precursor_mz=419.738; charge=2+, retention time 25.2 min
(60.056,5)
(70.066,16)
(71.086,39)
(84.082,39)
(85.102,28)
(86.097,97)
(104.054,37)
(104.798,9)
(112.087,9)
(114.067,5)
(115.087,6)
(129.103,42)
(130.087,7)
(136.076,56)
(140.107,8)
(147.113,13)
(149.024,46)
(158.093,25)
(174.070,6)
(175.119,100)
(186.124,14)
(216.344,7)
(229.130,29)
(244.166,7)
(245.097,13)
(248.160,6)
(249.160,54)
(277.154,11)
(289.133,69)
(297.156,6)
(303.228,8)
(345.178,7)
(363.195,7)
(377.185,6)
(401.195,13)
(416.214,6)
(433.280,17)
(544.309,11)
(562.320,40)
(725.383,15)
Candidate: LYEGKTK
Match probability: 99%
PTMs: none
Formula: C38H63N9O12
Calculated mass: 837.4596 Da
Share of listed intensity explained: 45%
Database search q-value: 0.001
Organism: Homo sapiens
Neutral mass: 837.461 Da
Order not fixed by the main ion series: G4-K5
Peak annotations: [(86.097, "Imm-L/I"), (136.076, "Imm-Y"), (249.160, "a2"), (129.103, "y1-H2O"), (562.320, "y5"), (84.082, "Imm-K-NH3"), (433.280, "y4"), (725.383, "y6"), (147.113, "y1"), (277.154, "b2"), (544.309, "y5-H2O"), (363.195, "y6 2+"), (130.087, "y1-NH3"), (248.160, "y2"), (416.214, "int EGKT")]

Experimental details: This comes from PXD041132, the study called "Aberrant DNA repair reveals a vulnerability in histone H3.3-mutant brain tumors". The sample material stems from Homo sapiens. Recorded for this sample: strain: U2OS; material: cells (histone gel bands from total extract). The protease used was trypsin. The peptide ions were fragmented by HCD; the mass spectrometer was Q Exactive HF.